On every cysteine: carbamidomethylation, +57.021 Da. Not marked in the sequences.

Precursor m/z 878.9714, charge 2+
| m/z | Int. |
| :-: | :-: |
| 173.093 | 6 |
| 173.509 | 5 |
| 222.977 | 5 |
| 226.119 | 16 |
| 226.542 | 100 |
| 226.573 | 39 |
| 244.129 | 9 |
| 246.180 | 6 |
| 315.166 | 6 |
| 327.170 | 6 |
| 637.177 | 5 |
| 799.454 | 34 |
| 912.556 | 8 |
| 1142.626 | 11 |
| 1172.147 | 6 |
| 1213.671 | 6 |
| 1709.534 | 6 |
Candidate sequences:
1. ATAAQTATEIPIEVDVK - 0.99
Molecular formula: C76H129N19O28
Monoisotopic mass: 1755.9254 Da
Explained intensity: 37%
Source protein: Ig-like domain-containing protein (SAMN02745226_01889, A0A1M7TDV6)
Species: Fervidobacterium gondwanense
Marked peaks: 173.093 [b2], 226.119 [b3-H2O], 244.129 [b3], 246.180 [y2], 315.166 [b4], 799.454 [y7], 912.556 [y8], 1142.626 [y10], 1213.671 [y11]

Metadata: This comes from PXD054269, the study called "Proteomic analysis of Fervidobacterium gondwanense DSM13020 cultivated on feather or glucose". The sample under study is from Fervidobacterium gondwanense DSM 13020. The sample: strain: DSM 13020; genome: CP126501. Enzymatic digestion was performed using trypsin. The mass spectrometer used for acquisition was Orbitrap Exploris 480.